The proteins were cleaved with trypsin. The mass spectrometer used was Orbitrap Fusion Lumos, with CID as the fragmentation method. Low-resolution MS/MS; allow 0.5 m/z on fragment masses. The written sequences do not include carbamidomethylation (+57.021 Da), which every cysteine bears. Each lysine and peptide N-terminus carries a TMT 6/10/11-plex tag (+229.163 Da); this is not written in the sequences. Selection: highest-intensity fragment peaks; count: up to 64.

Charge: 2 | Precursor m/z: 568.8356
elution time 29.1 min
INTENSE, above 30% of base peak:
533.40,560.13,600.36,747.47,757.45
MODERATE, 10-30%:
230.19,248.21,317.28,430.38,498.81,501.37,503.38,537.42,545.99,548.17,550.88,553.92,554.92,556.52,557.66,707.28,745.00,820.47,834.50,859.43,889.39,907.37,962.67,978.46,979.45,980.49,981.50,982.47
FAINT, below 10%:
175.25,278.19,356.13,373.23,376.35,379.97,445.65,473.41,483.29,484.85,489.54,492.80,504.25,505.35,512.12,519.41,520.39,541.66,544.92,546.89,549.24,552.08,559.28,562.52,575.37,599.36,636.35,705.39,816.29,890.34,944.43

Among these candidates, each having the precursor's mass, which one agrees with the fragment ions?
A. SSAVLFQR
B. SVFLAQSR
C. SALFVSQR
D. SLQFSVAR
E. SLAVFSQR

Choice E, SLAVFSQR. Matched b and y ion counts: 5 for A, 5 for B, 9 for C, 7 for D and 12 for E.

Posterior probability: 99%
Peak assignments: y1 at 175.25 | y4 at 537.42 | y5 at 636.35 | y6 at 707.28 | y7 at 820.47 | b1 at 317.28 | b2 at 430.38 | b3 at 501.37 | b4 at 600.36 | b5 at 747.47 | b6 at 834.50 | b7 at 962.67 | y3-NH3 at 373.23 | y4-H2O at 519.41 | b3-H2O at 483.29 | a3 at 473.41 | p-H2O++ at 560.13